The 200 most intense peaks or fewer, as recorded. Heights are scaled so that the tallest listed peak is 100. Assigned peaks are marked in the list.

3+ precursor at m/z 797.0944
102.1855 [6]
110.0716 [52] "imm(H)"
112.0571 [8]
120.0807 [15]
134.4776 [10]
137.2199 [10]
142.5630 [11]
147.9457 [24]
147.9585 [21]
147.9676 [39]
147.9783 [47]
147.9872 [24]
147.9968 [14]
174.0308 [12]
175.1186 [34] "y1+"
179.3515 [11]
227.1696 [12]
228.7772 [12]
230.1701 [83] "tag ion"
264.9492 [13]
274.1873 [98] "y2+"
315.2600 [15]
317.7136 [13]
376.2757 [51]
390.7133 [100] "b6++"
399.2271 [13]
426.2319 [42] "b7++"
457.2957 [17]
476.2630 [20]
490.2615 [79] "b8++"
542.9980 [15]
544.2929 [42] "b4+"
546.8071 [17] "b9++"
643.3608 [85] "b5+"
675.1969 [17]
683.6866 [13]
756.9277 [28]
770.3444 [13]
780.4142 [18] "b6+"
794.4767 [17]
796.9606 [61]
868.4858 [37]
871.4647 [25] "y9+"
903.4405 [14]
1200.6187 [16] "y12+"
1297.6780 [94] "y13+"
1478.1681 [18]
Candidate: [TMT6plex]-GGAEVHAQLPSLEGGLSAPDVR
How sure: 90%
Theoretical neutral mass: 2388.2600 Da
Mass error: +0.6 ppm
Matched intensity: 55%
Protein match: AHNAK nucleoprotein (AHNAK, A0A8C0MJ24)
Protein positions: 5497-5518
Organism: Canis lupus
Observed mass: 2388.261 Da
Residues the ladder does not order: G1-E4, S11-E13, G14-D20

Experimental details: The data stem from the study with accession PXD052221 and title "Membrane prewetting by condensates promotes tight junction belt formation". The sample analysed here came from Canis lupus familiaris. Experimental condition: strain: MDCK-II. enzyme=trypsin. The measurements were made on Orbitrap Fusion Lumos.